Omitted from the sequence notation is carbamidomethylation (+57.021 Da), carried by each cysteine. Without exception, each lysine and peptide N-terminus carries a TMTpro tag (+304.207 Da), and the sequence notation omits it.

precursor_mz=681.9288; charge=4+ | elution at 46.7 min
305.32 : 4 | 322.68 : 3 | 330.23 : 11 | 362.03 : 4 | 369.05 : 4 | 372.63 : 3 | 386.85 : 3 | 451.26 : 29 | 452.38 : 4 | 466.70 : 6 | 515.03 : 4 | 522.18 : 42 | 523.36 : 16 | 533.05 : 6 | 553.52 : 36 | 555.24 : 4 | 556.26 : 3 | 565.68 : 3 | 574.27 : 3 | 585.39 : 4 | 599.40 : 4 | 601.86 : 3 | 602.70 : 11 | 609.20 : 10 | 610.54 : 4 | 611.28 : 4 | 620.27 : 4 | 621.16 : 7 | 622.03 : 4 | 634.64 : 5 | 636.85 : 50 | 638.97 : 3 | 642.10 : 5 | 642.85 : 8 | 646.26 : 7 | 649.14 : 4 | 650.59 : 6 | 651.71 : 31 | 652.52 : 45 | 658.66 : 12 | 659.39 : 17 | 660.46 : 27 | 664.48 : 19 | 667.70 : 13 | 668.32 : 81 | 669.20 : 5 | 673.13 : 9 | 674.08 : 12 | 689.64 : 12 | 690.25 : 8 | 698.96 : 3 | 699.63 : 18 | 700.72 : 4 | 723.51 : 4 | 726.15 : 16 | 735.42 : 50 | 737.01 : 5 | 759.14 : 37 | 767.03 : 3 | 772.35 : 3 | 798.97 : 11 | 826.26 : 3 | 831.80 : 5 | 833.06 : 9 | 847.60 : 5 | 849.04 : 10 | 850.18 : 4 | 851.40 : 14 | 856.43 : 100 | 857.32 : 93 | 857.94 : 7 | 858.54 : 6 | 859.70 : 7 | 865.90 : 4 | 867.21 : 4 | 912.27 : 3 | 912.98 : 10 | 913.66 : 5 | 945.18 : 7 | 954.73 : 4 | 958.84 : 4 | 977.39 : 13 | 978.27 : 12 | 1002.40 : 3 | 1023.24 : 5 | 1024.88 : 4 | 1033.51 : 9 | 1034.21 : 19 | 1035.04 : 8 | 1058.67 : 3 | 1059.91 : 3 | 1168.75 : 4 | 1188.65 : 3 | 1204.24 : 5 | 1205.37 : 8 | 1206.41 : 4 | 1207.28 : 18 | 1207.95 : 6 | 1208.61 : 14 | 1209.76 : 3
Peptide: KKLDAQVQELHAK
Confidence in the match: firm
Also possible: -
Molecular formula: C98[13C]28H214N24[15N]8O32
Mass error: +2.1 ppm
Explained intensity: 28%
Cleavages seen: 8 of 12
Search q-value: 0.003
Source protein: Myosin-10 (MYH10, P35580)
Position in protein: 1255-1267
Species: Homo sapiens
Order not shown by the fragments: K1-D4, A5-Q6
Peak labels:
330.23	y3^2+
451.26	y1
452.38	y1 isotope
522.18	y2
523.36	y2 isotope
651.71	b9^3+
659.39	y3
664.48	y9^2+
689.64	b10^3+
699.63	b4^2+
735.42	b11^3+ or b5^2+
759.14	b12^3+
772.35	y4
798.97	b6^2+
849.04	b7^2+
912.98	b8^2+
977.39	b9^2+
1033.51	b10^2+

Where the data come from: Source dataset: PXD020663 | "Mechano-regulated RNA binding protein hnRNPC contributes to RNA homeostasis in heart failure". The sample was obtained from Homo sapiens. The protease used was trypsin. MS/MS on Orbitrap Fusion Lumos, fragmentation by CID. Expect fragment mass errors of up to 0.5 m/z.